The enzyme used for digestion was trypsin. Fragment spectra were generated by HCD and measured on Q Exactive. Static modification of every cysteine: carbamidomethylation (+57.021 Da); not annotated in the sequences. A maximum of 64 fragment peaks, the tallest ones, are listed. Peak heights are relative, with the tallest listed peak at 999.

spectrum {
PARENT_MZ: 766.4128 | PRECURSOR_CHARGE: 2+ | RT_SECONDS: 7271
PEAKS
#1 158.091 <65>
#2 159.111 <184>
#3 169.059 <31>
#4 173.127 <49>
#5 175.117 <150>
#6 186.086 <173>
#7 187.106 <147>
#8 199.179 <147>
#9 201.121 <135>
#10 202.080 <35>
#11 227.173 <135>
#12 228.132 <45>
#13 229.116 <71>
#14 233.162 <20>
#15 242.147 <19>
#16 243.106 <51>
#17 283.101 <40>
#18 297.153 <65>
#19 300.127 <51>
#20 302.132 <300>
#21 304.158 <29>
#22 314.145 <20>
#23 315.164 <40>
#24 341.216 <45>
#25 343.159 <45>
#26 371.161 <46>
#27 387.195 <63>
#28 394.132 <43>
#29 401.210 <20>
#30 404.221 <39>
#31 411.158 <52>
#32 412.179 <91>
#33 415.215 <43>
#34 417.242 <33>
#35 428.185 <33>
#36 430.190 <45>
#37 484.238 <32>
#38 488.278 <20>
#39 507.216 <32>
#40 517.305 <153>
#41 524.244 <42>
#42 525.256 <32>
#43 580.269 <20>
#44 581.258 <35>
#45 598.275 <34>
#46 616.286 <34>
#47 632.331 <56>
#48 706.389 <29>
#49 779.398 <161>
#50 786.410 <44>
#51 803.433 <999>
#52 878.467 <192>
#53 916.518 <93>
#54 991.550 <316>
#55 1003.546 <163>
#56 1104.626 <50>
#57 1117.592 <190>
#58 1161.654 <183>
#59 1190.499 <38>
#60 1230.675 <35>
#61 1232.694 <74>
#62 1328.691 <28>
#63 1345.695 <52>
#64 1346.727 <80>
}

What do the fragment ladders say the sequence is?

With a charge of 2+, the precursor at m/z 766.4128 amounts to 1530.811 Da as a neutral molecule.

Reading from the C-terminal end, the y series starts at water plus a proton (19.018):
y1 175.117: +156.099 = R
y2 304.158: +129.041 = E
y3 417.242: +113.084 = L/I
y4 488.278: +71.036 = A
y? 803.433: +315.155 = an open gap
y? 916.518: +113.085 = L/I
y? 1003.546: +87.028 = S
y? 1117.592: +114.046 = N
y? 1230.675: +113.083 = L/I
y? 1345.695: +115.020 = D
From the end of the y ladder to the whole peptide (MH+): 186.12 = an open gap

b series, read from the N-terminus, starting from a proton (1.007):
b? 187.106: +186.099 = a gap (could be W, or S + V, in either order)
b? 302.132: +115.026 = D
b? 415.215: +113.083 = L/I
b? 616.286: +201.071 = a gap (could be N + S, in either order)

Combined: [186.099]DLNSL[315.155]ALER. These steps give only the mass of each gap. Read L as L or I.

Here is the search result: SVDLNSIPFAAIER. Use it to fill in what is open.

186.099 Da is SV, whose residues add up to 186.100.
315.155 Da is PFA, whose residues add up to 315.158.
Total: 1530.804 Da calculated, 1530.811 Da from the precursor.

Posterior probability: 0.99
Matched peaks: 158.091: y1-NH3 | 159.111: a2 | 173.127: internal SI-CO | 175.117: y1 | 187.106: b2 | 201.121: internal SI | 202.080: internal NS | 228.132: internal LN | 229.116: internal DL | 297.153: internal LNS-H2O | 302.132: b3 | 304.158: y2 | 315.164: internal LNS | 343.159: internal DLN | 415.215: b4 | 417.242: y3 | 430.190: internal DLNS | 488.278: y4 | 598.275: b6-H2O | 616.286: b6 | 786.410: y7-NH3 | 803.433: y7 | 916.518: y8 | 1003.546: y9 | 1117.592: y10 | 1230.675: y11 | 1345.695: y12